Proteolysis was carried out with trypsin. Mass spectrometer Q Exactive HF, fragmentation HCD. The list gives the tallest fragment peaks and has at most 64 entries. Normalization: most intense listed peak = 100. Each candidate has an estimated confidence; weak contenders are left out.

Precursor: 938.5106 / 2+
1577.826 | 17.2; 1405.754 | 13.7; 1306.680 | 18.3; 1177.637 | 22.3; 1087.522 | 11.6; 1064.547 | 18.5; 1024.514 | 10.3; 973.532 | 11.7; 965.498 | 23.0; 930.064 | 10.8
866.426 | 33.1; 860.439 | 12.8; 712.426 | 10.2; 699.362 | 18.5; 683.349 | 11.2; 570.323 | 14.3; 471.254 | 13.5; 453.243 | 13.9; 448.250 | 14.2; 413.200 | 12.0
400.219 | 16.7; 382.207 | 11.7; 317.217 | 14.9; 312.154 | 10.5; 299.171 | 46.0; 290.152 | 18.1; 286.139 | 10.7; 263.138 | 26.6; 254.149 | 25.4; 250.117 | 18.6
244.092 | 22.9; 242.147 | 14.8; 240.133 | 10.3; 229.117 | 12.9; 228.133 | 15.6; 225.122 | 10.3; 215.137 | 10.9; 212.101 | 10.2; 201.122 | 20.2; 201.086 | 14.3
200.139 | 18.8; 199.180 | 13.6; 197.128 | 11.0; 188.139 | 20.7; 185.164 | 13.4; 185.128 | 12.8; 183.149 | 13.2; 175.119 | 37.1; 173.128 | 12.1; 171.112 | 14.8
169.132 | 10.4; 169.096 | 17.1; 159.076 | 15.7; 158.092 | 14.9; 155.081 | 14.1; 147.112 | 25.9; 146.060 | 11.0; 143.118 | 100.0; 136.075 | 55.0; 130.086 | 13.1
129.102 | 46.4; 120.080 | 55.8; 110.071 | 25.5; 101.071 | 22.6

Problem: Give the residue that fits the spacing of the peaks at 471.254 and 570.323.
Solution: A residue mass of 99.068, that of valine (V), matches the observed gap of 99.069.

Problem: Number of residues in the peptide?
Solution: 17 amino acid residues.

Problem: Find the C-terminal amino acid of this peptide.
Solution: Arginine [R].

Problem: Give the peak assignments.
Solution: y1 +R at 175.12, y4 +SSV at 448.25, y8 at 866.43, y9 +V at 965.50, y10 +V at 1064.55, y11 +L at 1177.64, y12 +E at 1306.68, y13 +V at 1405.75, y15 +TA at 1577.83, b1 +[Carbamidomethyl]-L at 171.11, b2 +Q at 299.17, b3 +T at 400.22, b4 +A at 471.25, b5 +V at 570.32, b6 +E at 699.36, y1-NH3 at 158.09, b3-H2O at 382.21, b4-H2O at 453.24, a1 at 143.12, Q immonium at 101.07, F immonium at 120.08

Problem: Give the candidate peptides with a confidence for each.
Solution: [Carbamidomethyl]-LQTAVELVVGFVDSSVR
Probability correct: 90%

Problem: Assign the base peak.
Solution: The peak at m/z 143.118 is assigned to a1, which represents the first residue (L), charge 1+, minus CO.

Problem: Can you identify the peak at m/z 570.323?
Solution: m/z 570.323 is b5: the first 5 residues (LQTAV), charge 1+.

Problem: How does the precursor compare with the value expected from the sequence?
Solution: Theory gives m/z 938.5124; the error is then -1.9 ppm.